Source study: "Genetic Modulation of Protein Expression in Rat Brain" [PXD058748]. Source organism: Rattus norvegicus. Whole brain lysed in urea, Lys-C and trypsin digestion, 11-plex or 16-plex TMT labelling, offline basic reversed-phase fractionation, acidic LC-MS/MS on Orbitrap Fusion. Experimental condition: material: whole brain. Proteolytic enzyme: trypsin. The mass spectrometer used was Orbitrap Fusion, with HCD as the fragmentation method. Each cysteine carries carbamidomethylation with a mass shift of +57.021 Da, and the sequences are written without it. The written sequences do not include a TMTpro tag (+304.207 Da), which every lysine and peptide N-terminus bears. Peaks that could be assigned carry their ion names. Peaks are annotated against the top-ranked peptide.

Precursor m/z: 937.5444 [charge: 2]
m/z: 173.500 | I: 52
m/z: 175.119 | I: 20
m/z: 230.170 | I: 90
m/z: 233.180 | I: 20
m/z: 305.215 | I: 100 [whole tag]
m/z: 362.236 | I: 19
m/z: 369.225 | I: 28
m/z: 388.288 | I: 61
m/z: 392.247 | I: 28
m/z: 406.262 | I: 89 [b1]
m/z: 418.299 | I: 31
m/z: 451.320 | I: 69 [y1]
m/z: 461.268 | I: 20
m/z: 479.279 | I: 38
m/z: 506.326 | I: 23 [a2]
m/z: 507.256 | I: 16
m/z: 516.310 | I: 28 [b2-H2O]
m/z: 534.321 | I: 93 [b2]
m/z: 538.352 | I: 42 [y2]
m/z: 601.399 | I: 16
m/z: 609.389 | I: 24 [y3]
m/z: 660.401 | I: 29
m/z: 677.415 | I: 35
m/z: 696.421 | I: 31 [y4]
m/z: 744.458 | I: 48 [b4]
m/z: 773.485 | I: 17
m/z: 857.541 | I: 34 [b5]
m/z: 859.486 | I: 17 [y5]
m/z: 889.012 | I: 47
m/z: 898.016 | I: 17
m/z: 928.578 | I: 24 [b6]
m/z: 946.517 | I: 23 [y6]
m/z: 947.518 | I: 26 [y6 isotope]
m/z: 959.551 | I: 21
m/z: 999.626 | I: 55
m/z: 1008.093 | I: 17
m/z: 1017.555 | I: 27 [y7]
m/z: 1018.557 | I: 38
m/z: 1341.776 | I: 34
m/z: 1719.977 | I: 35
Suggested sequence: TQPLIASYSASK
Assignment confidence: 99%
Not ruled out: none
PTMs: only the fixed ones; Monoisotopic mass: 1873.0806 Da; Precursor error: -3.4 ppm; Intensity explained: 47%; Bond coverage: 10 of 11; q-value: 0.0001